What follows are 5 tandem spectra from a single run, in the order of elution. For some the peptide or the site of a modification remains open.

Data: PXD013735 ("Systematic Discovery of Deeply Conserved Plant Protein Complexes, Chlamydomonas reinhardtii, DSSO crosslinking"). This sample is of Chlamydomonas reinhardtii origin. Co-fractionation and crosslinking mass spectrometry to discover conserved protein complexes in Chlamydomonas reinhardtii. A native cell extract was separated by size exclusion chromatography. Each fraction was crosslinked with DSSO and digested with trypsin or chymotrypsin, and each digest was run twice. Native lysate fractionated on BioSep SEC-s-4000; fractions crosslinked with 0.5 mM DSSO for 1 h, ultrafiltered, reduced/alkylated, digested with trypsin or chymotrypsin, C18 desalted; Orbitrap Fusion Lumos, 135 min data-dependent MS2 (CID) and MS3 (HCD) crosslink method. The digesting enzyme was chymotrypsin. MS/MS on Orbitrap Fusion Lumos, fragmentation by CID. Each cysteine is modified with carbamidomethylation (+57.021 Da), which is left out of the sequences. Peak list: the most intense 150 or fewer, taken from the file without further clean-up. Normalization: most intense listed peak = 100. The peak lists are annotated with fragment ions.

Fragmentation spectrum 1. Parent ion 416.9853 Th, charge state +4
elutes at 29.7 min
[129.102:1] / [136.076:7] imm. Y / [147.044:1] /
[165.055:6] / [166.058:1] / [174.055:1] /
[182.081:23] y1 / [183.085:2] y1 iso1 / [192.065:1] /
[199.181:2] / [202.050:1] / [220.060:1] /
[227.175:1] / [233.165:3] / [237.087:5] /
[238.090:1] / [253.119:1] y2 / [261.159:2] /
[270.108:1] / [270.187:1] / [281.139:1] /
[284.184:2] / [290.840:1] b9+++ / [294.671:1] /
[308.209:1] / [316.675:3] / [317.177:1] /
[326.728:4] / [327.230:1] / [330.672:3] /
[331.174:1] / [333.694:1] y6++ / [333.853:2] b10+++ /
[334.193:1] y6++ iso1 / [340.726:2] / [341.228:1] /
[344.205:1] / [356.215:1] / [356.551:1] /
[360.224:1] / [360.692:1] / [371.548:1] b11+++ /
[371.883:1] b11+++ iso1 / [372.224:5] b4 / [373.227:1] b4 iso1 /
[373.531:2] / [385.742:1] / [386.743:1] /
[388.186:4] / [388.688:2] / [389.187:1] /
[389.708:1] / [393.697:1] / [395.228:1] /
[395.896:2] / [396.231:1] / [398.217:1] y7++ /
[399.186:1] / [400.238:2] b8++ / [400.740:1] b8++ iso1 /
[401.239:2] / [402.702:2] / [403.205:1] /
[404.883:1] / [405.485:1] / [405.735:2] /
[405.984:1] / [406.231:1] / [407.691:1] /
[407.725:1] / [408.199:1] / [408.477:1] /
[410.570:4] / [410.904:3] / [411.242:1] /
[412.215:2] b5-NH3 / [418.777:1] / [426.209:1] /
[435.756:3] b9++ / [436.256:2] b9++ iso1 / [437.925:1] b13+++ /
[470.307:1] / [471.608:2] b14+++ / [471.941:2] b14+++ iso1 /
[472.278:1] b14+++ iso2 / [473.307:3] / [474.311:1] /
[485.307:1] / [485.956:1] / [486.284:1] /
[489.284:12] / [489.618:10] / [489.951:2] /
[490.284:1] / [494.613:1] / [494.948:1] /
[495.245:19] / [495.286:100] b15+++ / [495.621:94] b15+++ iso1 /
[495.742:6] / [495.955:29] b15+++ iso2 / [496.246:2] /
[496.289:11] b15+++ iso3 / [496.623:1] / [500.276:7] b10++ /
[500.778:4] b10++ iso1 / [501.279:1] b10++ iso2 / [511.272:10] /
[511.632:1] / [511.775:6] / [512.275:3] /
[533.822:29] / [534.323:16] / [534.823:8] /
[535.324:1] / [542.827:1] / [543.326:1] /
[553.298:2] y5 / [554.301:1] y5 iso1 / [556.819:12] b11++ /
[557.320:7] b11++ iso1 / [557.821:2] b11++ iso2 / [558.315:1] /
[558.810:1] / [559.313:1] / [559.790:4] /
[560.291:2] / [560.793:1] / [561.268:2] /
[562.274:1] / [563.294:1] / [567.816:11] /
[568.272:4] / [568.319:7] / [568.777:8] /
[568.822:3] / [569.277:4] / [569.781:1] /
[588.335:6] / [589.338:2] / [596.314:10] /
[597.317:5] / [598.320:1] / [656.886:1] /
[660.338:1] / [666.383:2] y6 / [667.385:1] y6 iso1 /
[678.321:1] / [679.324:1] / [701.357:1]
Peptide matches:
  KATAGKELAEIKATAY - 90%
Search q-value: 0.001
Taxon: Chlamydomonas reinhardtii
Order taken from the database: K1-A4, G5-L8, K12-A13

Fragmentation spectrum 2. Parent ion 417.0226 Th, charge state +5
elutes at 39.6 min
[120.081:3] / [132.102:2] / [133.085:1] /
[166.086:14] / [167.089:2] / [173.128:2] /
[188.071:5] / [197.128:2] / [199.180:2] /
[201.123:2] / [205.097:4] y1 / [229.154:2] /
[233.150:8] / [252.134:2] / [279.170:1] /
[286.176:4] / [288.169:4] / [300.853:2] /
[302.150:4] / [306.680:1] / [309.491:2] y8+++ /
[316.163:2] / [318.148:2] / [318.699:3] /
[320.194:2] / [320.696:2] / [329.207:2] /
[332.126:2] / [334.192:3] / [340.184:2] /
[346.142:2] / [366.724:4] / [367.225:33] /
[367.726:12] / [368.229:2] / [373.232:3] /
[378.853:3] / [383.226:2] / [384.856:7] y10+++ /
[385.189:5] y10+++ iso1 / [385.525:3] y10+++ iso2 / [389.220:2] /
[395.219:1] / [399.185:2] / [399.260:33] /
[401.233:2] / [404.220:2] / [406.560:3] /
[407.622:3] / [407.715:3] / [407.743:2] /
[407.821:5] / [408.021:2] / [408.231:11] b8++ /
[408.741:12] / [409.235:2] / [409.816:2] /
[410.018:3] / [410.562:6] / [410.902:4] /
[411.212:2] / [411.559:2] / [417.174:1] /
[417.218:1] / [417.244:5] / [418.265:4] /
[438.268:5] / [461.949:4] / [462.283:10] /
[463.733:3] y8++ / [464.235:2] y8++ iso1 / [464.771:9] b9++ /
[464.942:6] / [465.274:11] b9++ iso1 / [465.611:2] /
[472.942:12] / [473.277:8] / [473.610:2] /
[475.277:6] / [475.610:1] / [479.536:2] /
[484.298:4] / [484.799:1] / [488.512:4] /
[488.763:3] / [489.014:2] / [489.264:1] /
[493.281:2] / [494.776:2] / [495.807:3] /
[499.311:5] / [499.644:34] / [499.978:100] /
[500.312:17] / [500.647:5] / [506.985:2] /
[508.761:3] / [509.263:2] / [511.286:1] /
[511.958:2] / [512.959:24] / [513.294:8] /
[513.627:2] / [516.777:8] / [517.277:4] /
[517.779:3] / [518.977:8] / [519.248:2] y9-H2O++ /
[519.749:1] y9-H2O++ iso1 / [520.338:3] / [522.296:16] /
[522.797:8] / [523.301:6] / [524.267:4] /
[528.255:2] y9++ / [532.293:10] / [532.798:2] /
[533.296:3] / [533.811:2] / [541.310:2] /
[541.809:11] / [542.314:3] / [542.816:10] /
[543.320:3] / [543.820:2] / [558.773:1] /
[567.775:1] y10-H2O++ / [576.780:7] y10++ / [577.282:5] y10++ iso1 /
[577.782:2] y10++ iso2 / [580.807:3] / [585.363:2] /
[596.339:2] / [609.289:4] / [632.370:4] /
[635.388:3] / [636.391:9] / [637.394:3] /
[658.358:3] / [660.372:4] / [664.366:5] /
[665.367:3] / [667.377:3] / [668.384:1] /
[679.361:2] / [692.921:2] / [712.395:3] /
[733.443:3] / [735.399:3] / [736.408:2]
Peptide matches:
  TGHLVHVAIPESRGQHVGW as its M+1 isotope - 65%

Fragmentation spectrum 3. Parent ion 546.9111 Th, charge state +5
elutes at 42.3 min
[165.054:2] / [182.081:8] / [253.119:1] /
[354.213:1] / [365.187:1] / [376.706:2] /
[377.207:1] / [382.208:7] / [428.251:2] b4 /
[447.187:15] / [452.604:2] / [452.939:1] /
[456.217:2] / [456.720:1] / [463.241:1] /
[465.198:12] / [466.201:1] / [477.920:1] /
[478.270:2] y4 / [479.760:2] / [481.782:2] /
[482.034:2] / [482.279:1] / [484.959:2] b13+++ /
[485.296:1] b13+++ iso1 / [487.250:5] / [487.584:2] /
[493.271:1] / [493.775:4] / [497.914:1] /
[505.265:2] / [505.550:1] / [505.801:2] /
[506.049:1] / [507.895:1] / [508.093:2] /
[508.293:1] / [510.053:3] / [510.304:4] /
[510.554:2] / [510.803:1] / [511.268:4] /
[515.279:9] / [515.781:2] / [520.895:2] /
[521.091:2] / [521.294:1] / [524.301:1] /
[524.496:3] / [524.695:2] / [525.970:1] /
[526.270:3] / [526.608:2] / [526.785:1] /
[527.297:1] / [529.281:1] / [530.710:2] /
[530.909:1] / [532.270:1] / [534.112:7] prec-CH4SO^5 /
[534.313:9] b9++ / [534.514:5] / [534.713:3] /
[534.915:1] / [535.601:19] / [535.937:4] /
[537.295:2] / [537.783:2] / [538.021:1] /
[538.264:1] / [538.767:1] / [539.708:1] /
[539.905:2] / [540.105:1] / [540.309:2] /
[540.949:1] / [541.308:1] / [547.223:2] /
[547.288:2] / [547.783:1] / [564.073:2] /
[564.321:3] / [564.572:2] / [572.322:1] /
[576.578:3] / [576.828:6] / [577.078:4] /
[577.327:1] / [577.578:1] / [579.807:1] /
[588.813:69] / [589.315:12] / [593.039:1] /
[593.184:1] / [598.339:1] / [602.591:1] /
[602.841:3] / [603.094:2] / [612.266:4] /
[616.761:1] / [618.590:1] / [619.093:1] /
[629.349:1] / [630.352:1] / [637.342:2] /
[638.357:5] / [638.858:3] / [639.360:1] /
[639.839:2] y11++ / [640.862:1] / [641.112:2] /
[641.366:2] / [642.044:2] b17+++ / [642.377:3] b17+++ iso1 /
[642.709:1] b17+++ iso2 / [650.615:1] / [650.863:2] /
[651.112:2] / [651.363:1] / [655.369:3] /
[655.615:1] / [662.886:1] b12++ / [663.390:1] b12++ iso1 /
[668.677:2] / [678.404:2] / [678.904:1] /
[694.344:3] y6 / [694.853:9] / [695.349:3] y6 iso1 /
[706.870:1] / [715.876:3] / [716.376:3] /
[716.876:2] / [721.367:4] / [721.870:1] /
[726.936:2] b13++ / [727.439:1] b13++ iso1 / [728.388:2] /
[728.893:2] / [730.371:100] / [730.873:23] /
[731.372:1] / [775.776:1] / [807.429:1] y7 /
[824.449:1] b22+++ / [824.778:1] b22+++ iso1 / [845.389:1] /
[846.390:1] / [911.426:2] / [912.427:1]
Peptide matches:
  GLKEVRDRIASVKNTQKITDAM[Oxidation]KL - 70%

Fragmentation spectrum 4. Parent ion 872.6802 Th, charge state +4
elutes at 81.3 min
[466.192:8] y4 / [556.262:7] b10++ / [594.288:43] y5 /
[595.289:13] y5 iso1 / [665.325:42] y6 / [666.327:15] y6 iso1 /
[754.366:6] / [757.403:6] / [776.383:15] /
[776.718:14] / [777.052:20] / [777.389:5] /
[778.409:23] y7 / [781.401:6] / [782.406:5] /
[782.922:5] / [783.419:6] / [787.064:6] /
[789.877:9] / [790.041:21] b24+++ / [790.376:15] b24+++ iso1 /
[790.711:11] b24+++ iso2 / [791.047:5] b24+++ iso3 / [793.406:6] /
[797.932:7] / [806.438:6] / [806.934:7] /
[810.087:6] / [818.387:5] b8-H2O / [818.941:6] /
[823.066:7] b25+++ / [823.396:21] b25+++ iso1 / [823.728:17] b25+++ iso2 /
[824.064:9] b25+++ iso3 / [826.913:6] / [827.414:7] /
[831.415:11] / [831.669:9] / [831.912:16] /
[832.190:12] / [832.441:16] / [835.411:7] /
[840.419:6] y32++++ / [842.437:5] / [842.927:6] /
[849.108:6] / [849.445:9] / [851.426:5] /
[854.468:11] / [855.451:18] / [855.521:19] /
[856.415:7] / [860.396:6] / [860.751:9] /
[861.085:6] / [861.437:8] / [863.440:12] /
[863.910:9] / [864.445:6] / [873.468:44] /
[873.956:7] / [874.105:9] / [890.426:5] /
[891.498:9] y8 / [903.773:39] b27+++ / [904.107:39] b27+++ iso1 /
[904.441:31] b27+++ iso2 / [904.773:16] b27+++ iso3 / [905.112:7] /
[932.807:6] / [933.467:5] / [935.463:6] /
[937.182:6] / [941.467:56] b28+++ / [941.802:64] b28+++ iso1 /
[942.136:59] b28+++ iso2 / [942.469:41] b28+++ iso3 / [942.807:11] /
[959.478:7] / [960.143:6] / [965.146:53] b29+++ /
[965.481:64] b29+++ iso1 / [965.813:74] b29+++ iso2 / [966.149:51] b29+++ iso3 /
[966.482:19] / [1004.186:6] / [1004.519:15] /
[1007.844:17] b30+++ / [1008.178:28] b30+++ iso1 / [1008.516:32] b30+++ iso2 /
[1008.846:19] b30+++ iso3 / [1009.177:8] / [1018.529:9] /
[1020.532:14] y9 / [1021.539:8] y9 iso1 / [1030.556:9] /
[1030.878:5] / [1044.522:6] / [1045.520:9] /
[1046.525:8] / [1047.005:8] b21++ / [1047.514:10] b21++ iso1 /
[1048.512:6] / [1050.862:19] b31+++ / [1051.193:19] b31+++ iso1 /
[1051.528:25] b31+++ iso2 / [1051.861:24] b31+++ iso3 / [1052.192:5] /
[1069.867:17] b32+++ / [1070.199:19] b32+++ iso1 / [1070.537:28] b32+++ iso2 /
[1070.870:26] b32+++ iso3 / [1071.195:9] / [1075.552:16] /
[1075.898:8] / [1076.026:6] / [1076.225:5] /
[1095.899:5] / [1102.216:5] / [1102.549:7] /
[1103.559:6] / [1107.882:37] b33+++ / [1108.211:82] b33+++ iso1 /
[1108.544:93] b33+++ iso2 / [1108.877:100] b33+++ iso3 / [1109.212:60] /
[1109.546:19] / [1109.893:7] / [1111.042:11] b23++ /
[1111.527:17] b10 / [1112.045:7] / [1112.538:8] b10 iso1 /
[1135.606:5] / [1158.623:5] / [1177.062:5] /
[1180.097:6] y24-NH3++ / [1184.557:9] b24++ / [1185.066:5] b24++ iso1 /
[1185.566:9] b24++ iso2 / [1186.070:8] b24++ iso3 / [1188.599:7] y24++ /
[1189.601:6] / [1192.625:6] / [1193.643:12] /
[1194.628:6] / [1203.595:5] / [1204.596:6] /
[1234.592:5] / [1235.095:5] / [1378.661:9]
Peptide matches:
  GAEVHNVEFQPGSGGQLARSAGAM[Oxidation]VEILAKEGNF as its M+1 isotope - 90%
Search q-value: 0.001
Taxon: Chlamydomonas reinhardtii
Order taken from the database: G1-A2, E3-Q10, P11-A21, G22-A23

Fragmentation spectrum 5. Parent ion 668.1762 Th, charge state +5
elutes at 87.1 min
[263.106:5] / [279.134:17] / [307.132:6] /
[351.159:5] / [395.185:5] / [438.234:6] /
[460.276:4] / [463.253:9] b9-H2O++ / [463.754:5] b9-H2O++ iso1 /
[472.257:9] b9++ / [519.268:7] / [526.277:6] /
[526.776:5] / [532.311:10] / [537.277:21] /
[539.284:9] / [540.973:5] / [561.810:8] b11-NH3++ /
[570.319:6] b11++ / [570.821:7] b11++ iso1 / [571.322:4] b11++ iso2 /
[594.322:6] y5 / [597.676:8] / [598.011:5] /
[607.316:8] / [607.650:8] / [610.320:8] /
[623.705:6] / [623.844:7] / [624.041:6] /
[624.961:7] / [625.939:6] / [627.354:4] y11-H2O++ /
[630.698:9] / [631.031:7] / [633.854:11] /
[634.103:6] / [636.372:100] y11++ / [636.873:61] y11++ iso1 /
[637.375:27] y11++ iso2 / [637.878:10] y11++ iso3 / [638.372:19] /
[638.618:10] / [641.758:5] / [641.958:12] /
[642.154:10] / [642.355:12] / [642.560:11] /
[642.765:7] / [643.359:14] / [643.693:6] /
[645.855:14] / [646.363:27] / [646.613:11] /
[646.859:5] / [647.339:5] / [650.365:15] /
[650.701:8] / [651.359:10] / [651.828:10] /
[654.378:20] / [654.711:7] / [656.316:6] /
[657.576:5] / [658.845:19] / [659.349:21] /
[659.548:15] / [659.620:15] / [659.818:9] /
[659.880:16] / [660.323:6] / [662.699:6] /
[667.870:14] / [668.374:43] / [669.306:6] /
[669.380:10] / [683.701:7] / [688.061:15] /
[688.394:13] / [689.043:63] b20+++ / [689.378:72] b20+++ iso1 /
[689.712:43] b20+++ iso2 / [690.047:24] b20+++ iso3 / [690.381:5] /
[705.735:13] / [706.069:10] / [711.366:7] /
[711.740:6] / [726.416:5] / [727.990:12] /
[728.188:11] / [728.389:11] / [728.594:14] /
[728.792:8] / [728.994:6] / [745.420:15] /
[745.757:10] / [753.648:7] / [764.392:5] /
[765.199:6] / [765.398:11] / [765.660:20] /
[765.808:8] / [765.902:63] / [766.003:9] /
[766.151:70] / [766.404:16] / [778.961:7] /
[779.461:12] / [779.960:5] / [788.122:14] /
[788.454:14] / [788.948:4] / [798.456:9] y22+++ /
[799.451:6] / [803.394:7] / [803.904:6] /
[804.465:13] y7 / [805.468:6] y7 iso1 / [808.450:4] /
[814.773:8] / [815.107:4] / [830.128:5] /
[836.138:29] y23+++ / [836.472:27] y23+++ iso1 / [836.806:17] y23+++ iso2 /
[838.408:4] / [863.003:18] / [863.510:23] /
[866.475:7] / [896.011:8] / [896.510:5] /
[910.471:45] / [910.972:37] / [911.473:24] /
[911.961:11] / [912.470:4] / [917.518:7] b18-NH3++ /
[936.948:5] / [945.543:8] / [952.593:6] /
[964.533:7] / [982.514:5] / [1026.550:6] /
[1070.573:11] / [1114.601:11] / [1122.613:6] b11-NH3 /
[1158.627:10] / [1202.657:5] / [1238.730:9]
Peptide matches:
  AGHQIHVSLPVNKLLDAGVDPKEIPLPHDLL as its M+1 isotope - 55%